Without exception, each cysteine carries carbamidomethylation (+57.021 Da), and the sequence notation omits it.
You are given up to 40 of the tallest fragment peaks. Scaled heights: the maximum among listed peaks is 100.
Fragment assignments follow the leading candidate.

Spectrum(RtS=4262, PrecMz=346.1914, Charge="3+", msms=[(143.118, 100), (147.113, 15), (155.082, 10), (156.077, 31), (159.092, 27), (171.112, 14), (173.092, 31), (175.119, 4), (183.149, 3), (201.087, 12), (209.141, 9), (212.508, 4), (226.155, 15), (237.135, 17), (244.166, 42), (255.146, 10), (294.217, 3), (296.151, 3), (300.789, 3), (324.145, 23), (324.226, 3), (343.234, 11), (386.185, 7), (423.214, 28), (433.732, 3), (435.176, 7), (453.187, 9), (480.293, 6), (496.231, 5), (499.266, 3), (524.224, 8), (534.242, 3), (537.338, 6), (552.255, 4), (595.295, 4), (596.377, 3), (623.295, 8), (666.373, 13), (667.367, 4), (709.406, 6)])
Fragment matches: [(147.11, "y1 +K"), (244.17, "y2 +P"), (343.23, "y3 +V"), (480.29, "y4 +H"), (666.37, "y5 +W"), (433.73, "y7(2+) +AE"), (171.11, "b2 +GL"), (226.16, "y2-H2O"), (143.12, "a2"), (173.09, "int. AE-CO"), (201.09, "int. AE"), (209.14, "int. HV-CO"), (237.14, "int. HV"), (296.15, "int. WH-CO"), (324.15, "int. WH"), (423.21, "int. WHV"), (435.18, "int. EWH-H2O"), (453.19, "int. EWH"), (524.22, "int. AEWH"), (552.26, "int. EWHV"), (159.09, "imm(W)")]
Best hit: GLAEWHVPK, very strong, 99%
Calculated monoisotopic mass: 1035.5502 Da
Error: +2.1 ppm
Explained intensity: 77%
Protein: Kynurenine/alpha-aminoadipate aminotransferase, mitochondrial (Aadat, Q64602)
Neutral mass: 1035.552 Da
Order taken from the database: G1-L2, A3-E4

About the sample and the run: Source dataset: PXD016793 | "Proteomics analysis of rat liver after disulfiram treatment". The material is from Rattus norvegicus. Conditions of this sample: strain: Sprague-Dawley; material: liver; treatment: disulfiram; dose: 100 mg/kg body weight; medium: standard diet; time: 12 weeks. The protein sample was treated with trypsin for digestion. These are HCD spectra acquired on Q Exactive.